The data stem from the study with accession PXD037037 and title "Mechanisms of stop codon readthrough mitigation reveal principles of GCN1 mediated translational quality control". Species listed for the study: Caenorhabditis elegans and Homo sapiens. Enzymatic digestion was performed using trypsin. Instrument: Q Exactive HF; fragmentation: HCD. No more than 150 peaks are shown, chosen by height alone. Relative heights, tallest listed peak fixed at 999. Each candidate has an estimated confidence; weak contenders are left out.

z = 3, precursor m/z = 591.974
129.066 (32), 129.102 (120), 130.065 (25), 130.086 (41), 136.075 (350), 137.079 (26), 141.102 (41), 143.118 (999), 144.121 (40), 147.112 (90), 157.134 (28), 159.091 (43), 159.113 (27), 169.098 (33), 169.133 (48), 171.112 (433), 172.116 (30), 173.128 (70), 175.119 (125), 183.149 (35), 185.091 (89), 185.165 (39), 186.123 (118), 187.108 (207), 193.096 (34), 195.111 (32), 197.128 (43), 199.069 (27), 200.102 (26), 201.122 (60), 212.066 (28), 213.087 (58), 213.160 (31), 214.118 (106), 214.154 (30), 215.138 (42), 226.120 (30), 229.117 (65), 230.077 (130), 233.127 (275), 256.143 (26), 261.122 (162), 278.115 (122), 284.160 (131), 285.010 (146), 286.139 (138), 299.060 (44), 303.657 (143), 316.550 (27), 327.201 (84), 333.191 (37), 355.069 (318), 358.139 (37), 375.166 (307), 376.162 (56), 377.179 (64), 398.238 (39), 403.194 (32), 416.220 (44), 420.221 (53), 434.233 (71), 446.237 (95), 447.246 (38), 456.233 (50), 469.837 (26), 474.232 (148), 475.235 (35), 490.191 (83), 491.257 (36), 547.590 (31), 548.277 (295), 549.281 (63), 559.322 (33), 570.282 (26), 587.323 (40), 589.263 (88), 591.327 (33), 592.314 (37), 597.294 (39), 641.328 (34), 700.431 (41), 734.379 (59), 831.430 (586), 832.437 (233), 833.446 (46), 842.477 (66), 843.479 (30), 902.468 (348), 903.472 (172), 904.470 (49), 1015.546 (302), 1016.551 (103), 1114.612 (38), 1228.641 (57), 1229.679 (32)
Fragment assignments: a2 (143.12) | y8 (831.43) | b2 (171.11) | immonium Y (136.08) | y9 (902.47) | internal PYN (375.17) | y10 (1015.55) | y6 (548.28) | internal PY-CO (233.13) | y8+i (832.44) | y9+i (903.47) | internal PY (261.12) | y5-NH3 (474.23) | b3 (286.14) | internal PK[+58.0055] (284.16) | y1 (175.12) | internal YN (278.12) | internal NV-CO (186.12) | internal NV (214.12) | y10+i (1016.55) | internal DP-CO (185.09) | internal NVL (327.20) | internal DPYN (490.19) | internal LD (229.12) | internal YNV (377.18) | y6+i (549.28) | internal LD-CO (201.12) | y7 (734.38) | internal DP (213.09) | y4 (420.22) | y9+2i (904.47) | y8+2i (833.45) | y8(2+) (416.22) | internal AP-CO (141.10) | a2+i (144.12) | internal VL-CO (185.17) | internal NVLA (398.24) | y11 (1114.61) | y3 (333.19) | y5 (491.26) | y5-NH3+i (475.24) | internal AP (169.10) | internal GA (129.07) | y4-NH3 (403.19) | internal VL (213.16) | b2+i (172.12) | immonium Y+i (137.08)
Best hit: GLDPYNVLAPK[+58.0055]GASGTR 75%
Neutral mass: 1772.900 Da